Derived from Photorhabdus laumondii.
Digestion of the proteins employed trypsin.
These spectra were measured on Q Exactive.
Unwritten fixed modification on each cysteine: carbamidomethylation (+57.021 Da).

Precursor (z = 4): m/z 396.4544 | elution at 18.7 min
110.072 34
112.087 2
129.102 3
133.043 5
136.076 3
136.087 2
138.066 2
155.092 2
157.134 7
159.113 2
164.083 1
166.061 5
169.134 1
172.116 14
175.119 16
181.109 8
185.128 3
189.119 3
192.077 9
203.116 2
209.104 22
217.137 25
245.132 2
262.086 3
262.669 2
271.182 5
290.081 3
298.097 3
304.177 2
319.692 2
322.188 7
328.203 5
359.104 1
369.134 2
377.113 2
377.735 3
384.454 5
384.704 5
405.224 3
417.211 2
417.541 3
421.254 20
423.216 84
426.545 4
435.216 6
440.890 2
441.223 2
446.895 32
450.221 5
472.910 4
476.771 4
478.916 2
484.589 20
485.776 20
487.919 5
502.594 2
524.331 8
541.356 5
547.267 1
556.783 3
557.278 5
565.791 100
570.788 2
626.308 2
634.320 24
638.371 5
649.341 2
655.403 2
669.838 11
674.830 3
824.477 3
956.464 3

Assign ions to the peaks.
175.12 = y1 +R; 541.36 = y4 +PIR; 271.18 = y4^2; 655.40 = y5 +N; 328.20 = y5^2; 377.74 = y6^2 +V; 421.25 = y7^2 +S; 485.78 = y8^2 +E; 565.79 = y9^2 +C; 634.32 = y10^2 +H; 423.22 = y10^3; 669.84 = y11^2 +A; 446.90 = y11^3; 484.59 = y12^3 +L; 245.13 = b2 +ML; 524.33 = y4-NH3; 262.67 = y4-NH3^2; 638.37 = y5-NH3; 319.69 = y5-NH3^2; 824.48 = y7-NH3; 476.77 = y8-H2O^2; 556.78 = y9-H2O^2; 557.28 = y9-NH3^2; 435.22 = b4-H2O; 217.14 = a2; 157.13 = int LA-CO; 181.11 = int AH-CO; 185.13 = int LA; 209.10 = int AH; 262.09 = int CE-CO; 290.08 = int CE; 298.10 = int HC; 322.19 = int LAH; 359.10 = int CES-H2O; 369.13 = int AHC; 377.11 = int CES; 110.07 = H immonium; 112.09 = R-NH3 immonium; 133.04 = C(cam) immonium

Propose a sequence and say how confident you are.
#1 MLAHCESVNPIRR, probability 99%

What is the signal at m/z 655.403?
Ion y5 is the peak at m/z 655.403: the last 5 residues (NPIRR), charge 1+.

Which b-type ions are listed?
b2.

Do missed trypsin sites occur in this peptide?
The chain stayed uncut after R12, which makes 1.